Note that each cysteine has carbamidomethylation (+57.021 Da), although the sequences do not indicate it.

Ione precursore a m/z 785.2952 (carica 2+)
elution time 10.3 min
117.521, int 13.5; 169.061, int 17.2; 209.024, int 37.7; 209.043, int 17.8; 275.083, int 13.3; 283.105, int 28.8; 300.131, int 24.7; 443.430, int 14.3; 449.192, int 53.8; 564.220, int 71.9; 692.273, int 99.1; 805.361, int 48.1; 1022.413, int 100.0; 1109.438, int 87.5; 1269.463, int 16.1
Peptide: EGNCSGCIQDCNR
Confidence: very strong
Modifications: only the fixed ones
Elemental formula: C56H92N22O25S3
Calculated mass: 1568.5766 Da
Precursor error: -0.5 ppm
Share of listed intensity explained: 83%
Backbone bonds with an ion: 7 of 12
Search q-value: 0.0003
Protein: Sperm-associated antigen 1 (SPAG1, Q07617)
Protein's organism: Homo sapiens
Neutral mass: 1568.576 Da
Order not fixed by the main ion series: E1-N3, G6-C7, C11-R13
Identified fragments: 169.061: b2-H2O | 275.083: int(NC) | 283.105: b3-H2O | 449.192: y3 | 564.220: y4 | 692.273: y5 | 805.361: y6 | 1022.413: y8 | 1109.438: y9 | 1269.463: y10

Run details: organism=Homo sapiens. enzyme=trypsin. These are HCD spectra acquired on Q Exactive HF.